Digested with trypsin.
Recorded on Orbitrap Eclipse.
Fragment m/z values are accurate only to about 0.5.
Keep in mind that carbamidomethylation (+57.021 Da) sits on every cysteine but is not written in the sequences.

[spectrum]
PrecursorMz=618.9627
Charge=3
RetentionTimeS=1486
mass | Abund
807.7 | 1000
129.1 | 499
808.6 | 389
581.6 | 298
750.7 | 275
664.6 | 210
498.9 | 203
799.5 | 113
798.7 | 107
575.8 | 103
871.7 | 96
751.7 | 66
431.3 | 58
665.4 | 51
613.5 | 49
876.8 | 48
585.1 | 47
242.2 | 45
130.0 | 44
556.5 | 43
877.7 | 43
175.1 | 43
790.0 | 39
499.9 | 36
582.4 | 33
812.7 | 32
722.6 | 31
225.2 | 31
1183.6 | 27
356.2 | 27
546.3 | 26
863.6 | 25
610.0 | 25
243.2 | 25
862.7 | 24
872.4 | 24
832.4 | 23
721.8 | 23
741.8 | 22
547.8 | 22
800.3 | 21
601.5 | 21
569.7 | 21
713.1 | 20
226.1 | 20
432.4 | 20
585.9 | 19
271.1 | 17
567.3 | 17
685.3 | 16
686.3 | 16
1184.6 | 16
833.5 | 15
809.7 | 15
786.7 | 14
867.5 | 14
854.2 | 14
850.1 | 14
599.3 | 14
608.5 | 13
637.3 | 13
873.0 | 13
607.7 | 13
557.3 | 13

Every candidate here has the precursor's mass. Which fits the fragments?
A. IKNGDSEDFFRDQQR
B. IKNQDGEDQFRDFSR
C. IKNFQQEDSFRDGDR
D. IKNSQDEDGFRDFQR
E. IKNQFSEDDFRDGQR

Option: A; peptide: IKNGDSEDFFRDQQR. Counting the matched b and y ions gives 13 for A, 8 for B, 6 for C, 11 for D and 8 for E.

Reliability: 0.99
Assignments:
y13(2+)	807.7
y14(3+)	581.6
y12(2+)	750.7
y10(2+)	664.6
y7(2+)	498.9
y13-H2O(2+) or y13-NH3(2+)	798.7
y14(2+)	871.7
y3	431.3
b2	242.2
y8(2+)	556.5
y1	175.1
b2-NH3	225.2
b3	356.2
y4	546.3
y11(2+)	721.8
y3 13C	432.4